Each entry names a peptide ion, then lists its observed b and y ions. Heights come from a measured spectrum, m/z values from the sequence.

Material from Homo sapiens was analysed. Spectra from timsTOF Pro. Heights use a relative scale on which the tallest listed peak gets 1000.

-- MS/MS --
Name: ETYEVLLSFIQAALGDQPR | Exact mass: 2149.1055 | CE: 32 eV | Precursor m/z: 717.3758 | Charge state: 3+
272.172;482 <y2> / 400.230;140 <y3> / 478.251;695 <y9++> / 515.257;451 <y4>
523.203;469 <b4> / 572.279;756 <y5> / 622.272;274 <b5> / 685.363;1000 <y6>
756.400;219 <y7> / 764.928;604 <y14++> / 827.437;646 <y8> / 848.440;134 <b7>
955.496;354 <y9> / 1082.540;311 <b9>

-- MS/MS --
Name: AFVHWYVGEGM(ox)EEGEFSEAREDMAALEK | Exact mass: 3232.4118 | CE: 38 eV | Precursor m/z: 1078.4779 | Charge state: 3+
219.113;558 <b2> / 321.163;514 <b5++> / 389.239;738 <y3> / 455.240;940 <b4>
460.277;142 <y4> / 567.285;634 <y10++> / 641.319;508 <b5> / 647.290;475 <b11++>
662.354;344 <y6> / 675.322;383 <y12++> / 748.856;558 <y13++> / 777.381;568 <y7>
804.383;612 <b6> / 841.888;344 <y15++> / 869.364;524 <b15++> / 903.451;606 <b7>
906.409;1000 <y16++> / 906.424;350 <y8> / 960.473;208 <b8> / 970.931;399 <y17++>
1044.448;656 <y18++> / 1072.959;814 <y19++> / 1086.454;377 <b19++> / 1089.515;486 <b9>
1137.480;426 <y20++> / 1146.537;98 <b10> / 1165.991;688 <y21++> / 1215.525;350 <y22++>
1262.604;229 <y11> / 1286.540;394 <b22++> / 1297.057;246 <y23++> / 1390.097;415 <y24++>
1479.639;175 <b26++>

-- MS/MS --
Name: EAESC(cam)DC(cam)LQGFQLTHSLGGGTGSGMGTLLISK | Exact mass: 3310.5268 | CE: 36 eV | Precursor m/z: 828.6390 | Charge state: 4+
234.145;321 <y2> / 330.130;174 <b3> / 347.229;219 <y3> / 431.757;308 <y8++>
460.268;106 <y9++> / 460.313;66 <y4> / 503.784;396 <y10++> / 532.294;253 <y11++>
573.397;156 <y5> / 577.192;177 <b5> / 582.818;242 <y12++> / 611.329;265 <y13++>
674.445;210 <y6> / 692.219;154 <b6> / 724.893;102 <y16++> / 731.466;1000 <y7>
836.938;229 <y18++> / 852.250;579 <b7> / 862.507;310 <y8> / 888.869;276 <b15++>
919.528;93 <y9> / 932.385;188 <b16++> / 944.004;143 <y20++> / 965.334;179 <b8>
988.927;258 <b17++> / 1006.560;224 <y10> / 1008.033;274 <y21++> / 1017.438;213 <b18++>
1045.949;177 <b19++> / 1063.582;43 <y11> / 1074.460;158 <b20++> / 1093.392;86 <b9>
1110.078;177 <y23++> / 1124.984;195 <b21++> / 1153.494;238 <b22++> / 1164.629;70 <y12>
1174.107;357 <y24++> / 1221.651;152 <y13> / 1425.541;102 <b12>

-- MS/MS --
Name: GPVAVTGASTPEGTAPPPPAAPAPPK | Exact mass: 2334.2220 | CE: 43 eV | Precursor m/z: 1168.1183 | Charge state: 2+
341.218;821 <y3> / 509.308;1000 <y5> / 525.303;632 <b6> / 582.325;830 <b7>
653.362;594 <b8> / 740.394;840 <b9> / 841.441;783 <b10> / 845.488;934 <y9>
942.541;368 <y10> / 1039.594;830 <y11> / 1067.537;745 <b12> / 1268.700;321 <y14>
1296.643;840 <b15>

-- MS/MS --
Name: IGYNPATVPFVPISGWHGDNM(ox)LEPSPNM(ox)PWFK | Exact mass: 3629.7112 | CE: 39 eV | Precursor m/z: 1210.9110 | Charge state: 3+
448.219;606 <b4> / 545.272;280 <b5> / 577.313;593 <y4> / 717.357;453 <b7>
754.849;606 <y12++> / 816.425;887 <b8> / 1004.999;773 <b19++> / 1119.529;1000 <y9>
1192.081;640 <b22++> / 1508.691;320 <y12>

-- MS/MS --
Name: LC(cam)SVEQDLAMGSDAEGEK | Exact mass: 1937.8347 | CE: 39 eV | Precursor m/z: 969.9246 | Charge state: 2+
274.122;762 <b2> / 333.177;264 <y3> / 361.154;404 <b3> / 460.222;726 <b4>
533.257;622 <y5> / 589.265;482 <b5> / 717.324;124 <b6> / 735.316;534 <y7>
792.337;1000 <y8> / 832.351;601 <b7> / 923.378;223 <y9> / 945.435;181 <b8>
994.415;456 <y10> / 1016.472;316 <b9> / 1107.499;347 <y11> / 1147.512;285 <b10>
1222.526;285 <y12> / 1350.584;62 <y13> / 1477.630;47 <b14> / 1479.627;114 <y14>

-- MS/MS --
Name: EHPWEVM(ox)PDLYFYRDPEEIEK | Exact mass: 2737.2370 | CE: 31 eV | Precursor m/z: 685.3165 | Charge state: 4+
267.109;257 <b2> / 276.155;144 <y2> / 340.145;257 <b5++> / 389.239;179 <y3>
389.680;104 <b6++> / 430.206;174 <y7++> / 463.197;163 <b7++> / 518.282;145 <y4>
550.241;178 <b4> / 569.237;186 <b9++> / 589.788;207 <y9++> / 625.779;170 <b10++>
647.325;144 <y5> / 663.322;443 <y10++> / 679.283;445 <b5> / 707.311;200 <b11++>
744.377;192 <y6> / 744.854;449 <y11++> / 778.352;1000 <b6> / 801.396;83 <y12++>
858.909;173 <y13++> / 859.404;191 <y7> / 862.377;53 <b13++> / 907.436;258 <y14++>
925.387;228 <b7> / 980.953;88 <y15++> / 1015.505;67 <y8> / 1137.467;12 <b9>
1178.569;108 <y9> / 1250.551;14 <b10> / 1296.573;61 <b20++> / 1325.637;55 <y10>

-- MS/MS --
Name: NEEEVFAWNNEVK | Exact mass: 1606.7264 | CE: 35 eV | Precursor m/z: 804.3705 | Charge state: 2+
244.093;416 <b2> / 246.181;605 <y2> / 373.135;508 <b3> / 375.224;479 <y3>
489.267;592 <y4> / 502.178;1000 <b4> / 601.246;193 <b5> / 603.310;336 <y5>
748.315;323 <b6> / 789.389;428 <y6> / 819.352;370 <b7> / 860.426;235 <y7>
1005.431;214 <b8> / 1007.495;319 <y8> / 1106.563;88 <y9> / 1119.474;134 <b9>
1235.605;223 <y10>

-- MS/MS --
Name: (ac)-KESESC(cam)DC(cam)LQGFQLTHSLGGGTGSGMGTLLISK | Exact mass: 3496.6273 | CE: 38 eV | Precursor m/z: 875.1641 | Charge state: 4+
234.145;384 <y2> / 302.135;632 <b5++> / 347.229;935 <y3> / 387.187;567 <b3>
460.268;881 <y9++> / 460.313;432 <y4> / 516.230;449 <b4> / 519.679;697 <b8++>
576.221;324 <b9++> / 582.818;622 <y12++> / 603.262;411 <b5> / 611.329;378 <y13++>
668.761;362 <b11++> / 674.445;308 <y6> / 731.466;1000 <y7> / 763.293;670 <b6>
806.324;357 <b13++> / 862.507;400 <y8> / 878.320;303 <b7> / 919.528;378 <y9>
981.920;708 <b16++> / 1006.560;411 <y10> / 1025.436;692 <b17++> / 1038.350;546 <b8>
1063.582;292 <y11> / 1081.978;524 <b18++> / 1110.078;297 <y23++> / 1110.488;373 <b19++>
1151.434;416 <b9> / 1174.107;476 <y24++> / 1218.034;330 <b22++> / 1246.544;919 <b23++>
1335.694;665 <y15>

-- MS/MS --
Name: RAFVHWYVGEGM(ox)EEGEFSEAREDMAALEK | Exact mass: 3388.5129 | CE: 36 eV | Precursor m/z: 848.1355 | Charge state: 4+
306.174;632 <b5++> / 375.214;192 <b3> / 389.239;432 <y3> / 399.214;624 <b6++>
460.277;286 <y4> / 474.282;432 <b4> / 480.746;350 <b7++> / 530.280;1000 <b8++>
558.791;598 <b9++> / 567.285;415 <y10++> / 611.341;269 <b5> / 623.312;765 <b10++>
651.823;641 <b11++> / 662.354;98 <y6> / 725.340;449 <b12++> / 748.856;598 <y13++>
789.862;321 <b13++> / 797.421;402 <b6> / 841.888;278 <y15++> / 854.383;222 <b14++>
906.409;624 <y16++> / 906.424;385 <y8> / 947.415;406 <b16++> / 960.484;235 <b7>
970.931;457 <y17++> / 1044.448;419 <y18++> / 1059.552;504 <b8> / 1064.465;449 <b18++>
1072.959;820 <y19++> / 1116.574;265 <b9> / 1128.986;577 <b19++> / 1137.480;286 <y20++>
1165.991;355 <y21++> / 1215.525;252 <y22++> / 1297.057;389 <y23++> / 1302.638;98 <b11>

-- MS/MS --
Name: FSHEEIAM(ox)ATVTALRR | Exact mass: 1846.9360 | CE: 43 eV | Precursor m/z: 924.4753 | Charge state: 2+
372.167;1000 <b3> / 501.209;852 <b4> / 630.252;568 <b5> / 715.457;830 <y6>
743.336;330 <b6> / 1105.615;955 <y10>

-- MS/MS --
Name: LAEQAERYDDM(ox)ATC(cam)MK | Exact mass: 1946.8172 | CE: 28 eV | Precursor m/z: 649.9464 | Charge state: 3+
438.184;442 <y3> / 442.230;260 <b4> / 513.267;127 <b5> / 539.232;481 <y4>
575.714;740 <y9++> / 610.269;370 <y5> / 653.765;625 <y10++> / 718.286;525 <y11++>
753.805;343 <y12++> / 755.828;735 <b13++> / 757.304;724 <y6> / 817.834;464 <y13++>
872.331;271 <y7> / 882.355;486 <y14++> / 917.874;1000 <y15++>